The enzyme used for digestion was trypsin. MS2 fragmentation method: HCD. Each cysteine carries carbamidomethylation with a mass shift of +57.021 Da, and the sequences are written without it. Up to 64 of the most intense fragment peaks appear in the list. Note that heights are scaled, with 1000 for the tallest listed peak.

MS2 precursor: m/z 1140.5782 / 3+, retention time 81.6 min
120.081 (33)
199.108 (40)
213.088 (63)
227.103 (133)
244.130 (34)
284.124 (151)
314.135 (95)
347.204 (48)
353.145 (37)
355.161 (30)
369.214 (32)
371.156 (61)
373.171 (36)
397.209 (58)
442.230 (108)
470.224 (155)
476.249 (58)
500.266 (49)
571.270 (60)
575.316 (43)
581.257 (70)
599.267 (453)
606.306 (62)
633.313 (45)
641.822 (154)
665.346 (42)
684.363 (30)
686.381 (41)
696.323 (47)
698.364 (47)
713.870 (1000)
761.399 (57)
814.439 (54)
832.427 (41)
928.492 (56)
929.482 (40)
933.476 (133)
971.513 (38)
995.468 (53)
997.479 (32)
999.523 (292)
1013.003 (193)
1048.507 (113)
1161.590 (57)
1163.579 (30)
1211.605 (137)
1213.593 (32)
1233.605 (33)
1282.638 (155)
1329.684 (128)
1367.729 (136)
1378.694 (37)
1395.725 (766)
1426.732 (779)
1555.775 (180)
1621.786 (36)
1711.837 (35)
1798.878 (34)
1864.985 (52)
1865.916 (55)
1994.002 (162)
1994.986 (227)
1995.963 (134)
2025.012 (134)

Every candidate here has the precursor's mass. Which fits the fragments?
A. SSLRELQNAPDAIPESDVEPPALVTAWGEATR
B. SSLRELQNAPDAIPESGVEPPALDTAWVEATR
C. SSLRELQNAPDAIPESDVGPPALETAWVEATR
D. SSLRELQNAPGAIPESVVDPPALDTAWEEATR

Answer: B
Matched b and y ions per candidate: 18 for A, 28 for B, 22 for C and 7 for D.

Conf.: 0.99
Peak labels:
199.108: PE-28 internal
213.088: PD internal
227.103: PE internal
244.130: SGV internal
284.124: APD internal
314.135: PES internal
347.204: y3
355.161: APDA internal
371.156: PESG internal
373.171: ESGV internal
397.209: PDAI internal
470.224: PESGV internal
476.249: y4
500.266: b9^2
575.316: y5
599.267: PESGVE internal
606.306: b11^2
633.313: b12-17^2
641.822: b12^2
665.346: y12^2
686.381: b6
698.364: b13^2
713.870: y13^2
761.399: y6
814.439: b7
832.427: y7
928.492: b8
933.476: y8
999.523: b9
1013.003: y19^2
1048.507: y9
1161.590: y10
1211.605: b11
1282.638: b12
1329.684: y12
1367.729: a13
1378.694: b13-17
1395.725: b13
1426.732: y13
1555.775: y14
1798.878: y17
1994.002: b19
2025.012: y19